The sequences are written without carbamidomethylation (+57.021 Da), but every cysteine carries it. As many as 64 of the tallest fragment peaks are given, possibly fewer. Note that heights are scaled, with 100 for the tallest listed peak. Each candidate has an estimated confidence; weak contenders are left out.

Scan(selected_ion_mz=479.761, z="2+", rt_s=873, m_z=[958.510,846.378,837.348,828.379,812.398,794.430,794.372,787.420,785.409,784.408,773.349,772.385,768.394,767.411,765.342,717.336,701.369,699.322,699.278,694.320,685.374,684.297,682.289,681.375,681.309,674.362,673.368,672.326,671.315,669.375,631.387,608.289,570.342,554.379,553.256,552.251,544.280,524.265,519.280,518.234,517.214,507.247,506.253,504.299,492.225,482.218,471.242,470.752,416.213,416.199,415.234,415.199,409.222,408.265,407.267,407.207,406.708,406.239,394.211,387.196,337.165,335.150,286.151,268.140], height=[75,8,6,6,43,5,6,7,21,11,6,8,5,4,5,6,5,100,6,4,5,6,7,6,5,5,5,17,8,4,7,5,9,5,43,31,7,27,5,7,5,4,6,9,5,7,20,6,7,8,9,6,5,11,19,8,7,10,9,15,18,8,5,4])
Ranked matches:
  EREHFLK - almost certain
Chemical formula: C43H67N13O12
Calculated mass: 957.5032 Da
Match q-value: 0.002
Protein: Ferritin (SAMN05444388_109126, A0A1M5S586)
Protein positions: 59-65
Peptide ends: one end was not made by the enzyme
Order taken from the database: none
Matched peaks:
268.140 b2-H2O
286.151 b2
387.196 a3
406.239 y6-H2O²⁺
406.708 b6²⁺
407.267 y3
415.199 b3
415.234 y6²⁺
470.752 precursor-H2O²⁺
471.242 precursor-NH3²⁺
552.251 b4
673.368 y5
681.309 b5-H2O
682.289 b5-NH3
699.322 b5
784.408 a6
812.398 b6
958.510 precursor

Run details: The specimen is from Flavobacterium johnsoniae. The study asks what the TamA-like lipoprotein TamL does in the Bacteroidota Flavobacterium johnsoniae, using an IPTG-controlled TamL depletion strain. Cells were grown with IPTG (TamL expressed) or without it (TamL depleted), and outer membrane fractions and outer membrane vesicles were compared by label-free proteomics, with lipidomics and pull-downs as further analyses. Conditions of this sample: medium: CYE medium. Peptides were produced with trypsin as the protease. The mass spectrometer used for acquisition was timsTOF Pro.